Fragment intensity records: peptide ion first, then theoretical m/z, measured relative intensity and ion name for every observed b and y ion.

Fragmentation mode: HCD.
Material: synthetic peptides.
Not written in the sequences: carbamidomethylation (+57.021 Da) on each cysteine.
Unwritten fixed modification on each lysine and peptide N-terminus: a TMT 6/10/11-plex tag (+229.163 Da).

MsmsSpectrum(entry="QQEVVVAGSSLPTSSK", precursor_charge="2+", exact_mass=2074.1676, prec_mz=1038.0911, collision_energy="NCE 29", peakList=[(358.229, 1428, "b1"), (376.276, 1428, "y1"), (615.330, 2856, "b3"), (714.398, 4285, "b4"), (748.440, 10000, "y5"), (813.467, 5713, "b5"), (912.535, 7144, "b6"), (948.556, 1428, "y7"), (983.572, 4285, "b7"), (1092.610, 5713, "y9"), (1127.626, 1428, "b9"), (1163.647, 5713, "y10"), (1262.715, 4285, "y11"), (1327.742, 2856, "b11"), (1361.784, 2856, "y12")])

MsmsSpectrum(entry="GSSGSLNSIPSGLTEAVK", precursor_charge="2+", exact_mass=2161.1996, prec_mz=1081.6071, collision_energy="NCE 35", peakList=[(287.192, 600, "b1"), (374.224, 800, "b2"), (376.276, 4900, "y1"), (461.256, 700, "b3"), (475.344, 2000, "y2"), (518.277, 800, "b4"), (546.381, 2600, "y3"), (605.309, 2200, "b5"), (675.424, 1000, "y4"), (718.393, 1700, "b6"), (776.472, 1500, "y5"), (832.436, 3401, "b7"), (889.556, 300, "y6"), (919.468, 7002, "b8"), (946.577, 800, "y7"), (1032.552, 6001, "b9"), (1130.662, 10000, "y9"), (1216.637, 300, "b11"), (1243.746, 600, "y10"), (1273.659, 300, "b12"), (1330.778, 600, "y11"), (1386.743, 400, "b13"), (1444.821, 600, "y12"), (1557.905, 200, "y13"), (1616.833, 400, "b15"), (1687.870, 400, "b16"), (1701.958, 100, "y15"), (1786.938, 300, "b17")])

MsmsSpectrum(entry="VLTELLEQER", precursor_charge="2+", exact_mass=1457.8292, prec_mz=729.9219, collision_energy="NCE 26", peakList=[(175.119, 5000, "y1"), (329.239, 8335, "b1"), (432.220, 4167, "y3"), (442.323, 4167, "b2"), (543.370, 1666, "b3"), (561.263, 833, "y4"), (672.413, 4167, "b4"), (674.347, 833, "y5"), (785.497, 4167, "b5"), (787.431, 3333, "y6"), (898.581, 3333, "b6"), (916.473, 1666, "y7"), (1017.521, 4167, "y8"), (1027.624, 5835, "b7"), (1130.605, 10000, "y9"), (1155.682, 1666, "b8"), (1284.725, 3333, "b9")])